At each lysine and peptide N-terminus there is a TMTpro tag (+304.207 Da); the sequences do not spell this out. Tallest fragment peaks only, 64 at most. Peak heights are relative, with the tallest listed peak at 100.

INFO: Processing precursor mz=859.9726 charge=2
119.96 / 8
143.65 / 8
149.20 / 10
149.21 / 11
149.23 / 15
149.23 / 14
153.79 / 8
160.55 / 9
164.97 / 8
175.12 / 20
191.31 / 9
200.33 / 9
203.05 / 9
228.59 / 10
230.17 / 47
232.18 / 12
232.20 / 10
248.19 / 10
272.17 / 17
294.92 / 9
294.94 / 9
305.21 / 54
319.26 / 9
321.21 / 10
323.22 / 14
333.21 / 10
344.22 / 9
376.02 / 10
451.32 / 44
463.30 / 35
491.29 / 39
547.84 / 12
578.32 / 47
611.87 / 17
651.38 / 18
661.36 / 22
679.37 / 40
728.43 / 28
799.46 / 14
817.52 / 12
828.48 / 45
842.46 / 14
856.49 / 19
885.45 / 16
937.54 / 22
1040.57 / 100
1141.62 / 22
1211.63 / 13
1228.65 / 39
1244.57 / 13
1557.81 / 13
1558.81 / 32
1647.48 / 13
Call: WSTPSGASW(kyn)K (prob. 0.90)
Chemical formula: C66[13C]14H121N15[15N]4O22
Monoisotopic mass: 1717.9285 Da
Error: +1.3 ppm
Intensity explained: 50%
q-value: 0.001
Precursor neutral mass: 1717.931 Da
Order taken from the database: P4-S5, S8-W9
Fragment assignments:
y1	451.32
y3	728.43
y4	799.46
y5	856.49
y7	1040.57
y8	1141.62
y9	1228.65
b1	491.29
b2	578.32
b3	679.37
y9-NH3	1211.63
b3-H2O	661.36
a1	463.30
a3	651.38
intact tag	305.21

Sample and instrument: The origin of the sample is Mus musculus. Experimental condition: strain: C57BL/6J; genotype: wild type; mixed in run: ages 6, 15, 24 and 30 months. The protease here was trypsin. Source instrument: Orbitrap Fusion Lumos.